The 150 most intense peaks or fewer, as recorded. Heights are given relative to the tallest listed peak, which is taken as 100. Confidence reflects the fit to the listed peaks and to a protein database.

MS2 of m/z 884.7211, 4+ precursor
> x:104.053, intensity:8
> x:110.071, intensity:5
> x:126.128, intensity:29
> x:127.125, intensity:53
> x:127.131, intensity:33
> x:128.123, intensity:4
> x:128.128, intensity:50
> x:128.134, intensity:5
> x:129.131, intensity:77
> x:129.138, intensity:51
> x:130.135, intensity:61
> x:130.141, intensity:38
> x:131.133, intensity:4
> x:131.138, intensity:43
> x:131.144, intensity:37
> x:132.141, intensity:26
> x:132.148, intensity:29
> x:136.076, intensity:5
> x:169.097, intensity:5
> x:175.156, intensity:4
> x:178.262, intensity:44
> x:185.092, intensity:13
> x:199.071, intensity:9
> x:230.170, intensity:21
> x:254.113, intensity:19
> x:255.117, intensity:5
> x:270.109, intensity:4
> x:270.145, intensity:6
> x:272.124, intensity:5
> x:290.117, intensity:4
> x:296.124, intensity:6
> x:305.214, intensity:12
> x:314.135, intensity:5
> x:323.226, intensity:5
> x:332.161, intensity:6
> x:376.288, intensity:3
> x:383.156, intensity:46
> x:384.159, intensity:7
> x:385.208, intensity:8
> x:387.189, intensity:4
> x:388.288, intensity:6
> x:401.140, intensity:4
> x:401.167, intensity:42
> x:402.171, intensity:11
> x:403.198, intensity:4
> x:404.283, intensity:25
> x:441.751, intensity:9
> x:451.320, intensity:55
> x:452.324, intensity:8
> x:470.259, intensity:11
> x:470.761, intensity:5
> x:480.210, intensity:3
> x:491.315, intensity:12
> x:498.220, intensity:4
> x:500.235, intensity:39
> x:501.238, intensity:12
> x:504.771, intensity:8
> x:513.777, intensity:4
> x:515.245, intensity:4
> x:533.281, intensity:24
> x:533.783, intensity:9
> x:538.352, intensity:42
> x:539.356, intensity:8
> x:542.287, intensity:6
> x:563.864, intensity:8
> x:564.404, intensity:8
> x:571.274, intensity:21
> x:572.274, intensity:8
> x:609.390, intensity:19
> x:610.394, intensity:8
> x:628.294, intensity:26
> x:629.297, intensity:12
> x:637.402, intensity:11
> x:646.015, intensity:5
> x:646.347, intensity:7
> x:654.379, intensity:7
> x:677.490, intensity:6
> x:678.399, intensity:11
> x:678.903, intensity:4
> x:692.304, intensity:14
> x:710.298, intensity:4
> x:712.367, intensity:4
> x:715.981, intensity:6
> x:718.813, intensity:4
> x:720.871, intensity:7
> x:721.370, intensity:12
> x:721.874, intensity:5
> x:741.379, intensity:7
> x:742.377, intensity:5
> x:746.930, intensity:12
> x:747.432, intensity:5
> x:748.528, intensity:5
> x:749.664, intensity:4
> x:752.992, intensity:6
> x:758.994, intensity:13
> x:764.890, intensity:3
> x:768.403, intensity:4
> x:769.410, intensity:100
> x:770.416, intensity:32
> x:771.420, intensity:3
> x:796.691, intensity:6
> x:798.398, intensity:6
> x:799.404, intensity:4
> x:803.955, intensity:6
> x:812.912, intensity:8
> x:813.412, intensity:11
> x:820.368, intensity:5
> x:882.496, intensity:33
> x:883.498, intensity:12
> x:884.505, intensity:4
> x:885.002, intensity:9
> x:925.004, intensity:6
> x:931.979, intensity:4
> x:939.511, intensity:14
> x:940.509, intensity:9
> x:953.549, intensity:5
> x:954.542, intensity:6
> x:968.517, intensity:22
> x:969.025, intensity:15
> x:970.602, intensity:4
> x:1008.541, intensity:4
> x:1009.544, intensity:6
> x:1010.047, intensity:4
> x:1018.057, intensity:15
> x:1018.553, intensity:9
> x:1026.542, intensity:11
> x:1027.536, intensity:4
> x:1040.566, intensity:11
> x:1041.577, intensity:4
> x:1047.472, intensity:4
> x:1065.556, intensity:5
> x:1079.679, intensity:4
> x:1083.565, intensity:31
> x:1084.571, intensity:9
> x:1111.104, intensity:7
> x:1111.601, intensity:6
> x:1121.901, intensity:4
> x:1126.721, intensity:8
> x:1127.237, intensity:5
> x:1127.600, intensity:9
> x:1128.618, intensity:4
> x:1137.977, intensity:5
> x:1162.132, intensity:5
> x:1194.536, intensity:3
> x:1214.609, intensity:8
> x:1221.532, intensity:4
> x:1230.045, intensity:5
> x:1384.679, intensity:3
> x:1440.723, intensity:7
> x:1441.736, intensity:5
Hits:
1. [+304.2071]-VSYDLGSGMTSVVSNQNHNDGK[+304.2071]WK[+304.2071] [secure, 99%]
Theoretical neutral mass: 3534.8347 Da
Error: +5.8 ppm
Share of listed intensity explained: 58%
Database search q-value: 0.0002
Protein: Laminin subunit alpha-2 (Lama2, Q60675)
Protein positions: 2396-2419
Taxon: Mus musculus
Neutral mass: 3534.855 Da
Assignments: 769.410 b4 | 129.131 reporter ion | 130.135 reporter ion | 451.320 y1 | 127.125 reporter ion | 129.138 reporter ion | 128.128 reporter ion | 131.138 reporter ion | 130.141 reporter ion | 131.144 reporter ion | 882.496 b5 | 127.131 reporter ion | 770.416 b4 iso1 | 1083.565 b8 | 132.148 reporter ion | 126.128 reporter ion | 132.141 reporter ion | 404.283 b1 | 968.517 y11^2 | 969.025 y11^2 iso1 | 1018.057 y12^2 | 939.511 b6 | 491.315 b2 | 883.498 b5 iso1 | 305.214 intact tag | 746.930 y7^2 | 721.370 y21^4 | 678.399 y6^2 | 637.402 y2 | 1026.542 b7 | 1084.571 b8 iso1 | 1018.553 y12^2 iso1 | 940.509 b6 iso1 | 1126.721 y4 | 452.324 y1 iso1 | 1214.609 b9 | 104.053 Imm-M | 563.864 y4^2 | 646.347 y11^3 iso1 | 654.379 b3 | 1111.104 y14^2 | 1111.601 y14^2 iso1 | 1009.544 y12-NH3^2 | 803.955 y8^2 | 925.004 y10^2 | 1065.556 b8-H2O | 110.071 Imm-H | 136.076 Imm-Y | 646.015 y11^3 | 747.432 y7^2 iso1 | 128.134 reporter ion | 678.903 y6^2 iso1 | 131.133 reporter ion | 1010.047 y12-NH3^2 iso1 | 128.123 reporter ion | 884.505 b5 iso2 | 290.117 GMT internal | 1008.541 b7-H2O | 1384.679 b11-H2O | 376.288 a1 | 771.420 b4 iso2

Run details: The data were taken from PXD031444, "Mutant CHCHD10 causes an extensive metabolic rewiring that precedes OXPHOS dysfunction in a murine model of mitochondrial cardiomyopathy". Sample origin: Mus musculus. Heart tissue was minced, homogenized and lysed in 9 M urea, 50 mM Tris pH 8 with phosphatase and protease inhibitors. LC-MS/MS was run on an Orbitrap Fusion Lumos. Conditions of this sample: material: heart. Digestion protease: trypsin. Instrument: Orbitrap Fusion Lumos, HCD.